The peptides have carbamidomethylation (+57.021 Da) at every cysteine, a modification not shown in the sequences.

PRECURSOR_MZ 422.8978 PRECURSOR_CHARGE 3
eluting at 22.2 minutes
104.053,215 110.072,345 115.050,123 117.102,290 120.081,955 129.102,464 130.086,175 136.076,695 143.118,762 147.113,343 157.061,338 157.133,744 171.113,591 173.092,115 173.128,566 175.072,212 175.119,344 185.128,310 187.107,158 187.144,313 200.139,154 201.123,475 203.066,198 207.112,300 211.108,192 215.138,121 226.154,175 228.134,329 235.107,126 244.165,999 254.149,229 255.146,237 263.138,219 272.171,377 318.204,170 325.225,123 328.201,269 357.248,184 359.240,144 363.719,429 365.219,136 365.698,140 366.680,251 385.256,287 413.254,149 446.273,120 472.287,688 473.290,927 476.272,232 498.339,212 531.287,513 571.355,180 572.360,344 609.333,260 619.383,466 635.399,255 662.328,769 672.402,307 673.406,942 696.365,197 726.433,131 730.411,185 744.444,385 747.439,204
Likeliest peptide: SDLSTQHILPR
Estimated confidence: 0.90
Runners-up: -
Mods: none
Elemental formula: C54H91N17O18
Calculated mass: 1265.6728 Da
Share of listed intensity explained: 13%
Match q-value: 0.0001
Order not shown by the fragments: S1-D2, S4-Q6
Peak assignments:
110.072	immonium H
175.072	a(2)
175.119	y(1)
203.066	b(2)
255.146	y(2)-NH3
272.171	y(2)
318.204	y(5)++
385.256	y(3)
476.272	y(8)++
498.339	y(4)
635.399	y(5)

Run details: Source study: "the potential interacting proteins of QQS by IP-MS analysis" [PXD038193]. The sample was prepared from Arabidopsis thaliana. Sample conditions: material: anthers; time: flower stage 12-15; genotype: QQS overexpression (35S:QQS-GFP); extract: anti-GFP immunoprecipitation. Protein cleavage by trypsin. Data were collected with HCD fragmentation on LTQ.